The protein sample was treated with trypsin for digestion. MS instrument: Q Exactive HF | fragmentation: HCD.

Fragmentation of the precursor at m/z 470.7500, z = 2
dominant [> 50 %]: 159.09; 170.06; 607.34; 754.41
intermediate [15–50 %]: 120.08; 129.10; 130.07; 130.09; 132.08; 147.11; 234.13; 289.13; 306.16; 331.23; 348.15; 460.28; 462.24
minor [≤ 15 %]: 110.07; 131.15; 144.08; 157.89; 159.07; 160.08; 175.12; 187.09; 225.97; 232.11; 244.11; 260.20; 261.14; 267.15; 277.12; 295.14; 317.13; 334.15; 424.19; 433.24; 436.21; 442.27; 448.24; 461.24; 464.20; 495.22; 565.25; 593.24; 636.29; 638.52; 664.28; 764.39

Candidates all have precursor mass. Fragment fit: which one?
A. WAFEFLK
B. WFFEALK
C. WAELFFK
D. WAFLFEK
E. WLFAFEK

B. Matches (b and y ions) = 3 for A, 7 for B, 2 for C, 2 for D and 2 for E.

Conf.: near certain
Identified fragments: Imm-W = 159.09; y6 = 754.41; y5 = 607.34; prec-NH3^2 = 462.24; y1 = 147.11; Imm-F = 120.08; int FEA = 348.15; a2 = 306.16; y1-H2O = 129.10; y4 = 460.28; y3 = 331.23; y1-NH3 = 130.09; y2 = 260.20; int FFEA = 495.22; int FFE = 424.19; int FF-CO = 267.15; int FE = 277.12; b2 = 334.15; y4-H2O = 442.27; int FF = 295.14; int FEAL = 461.24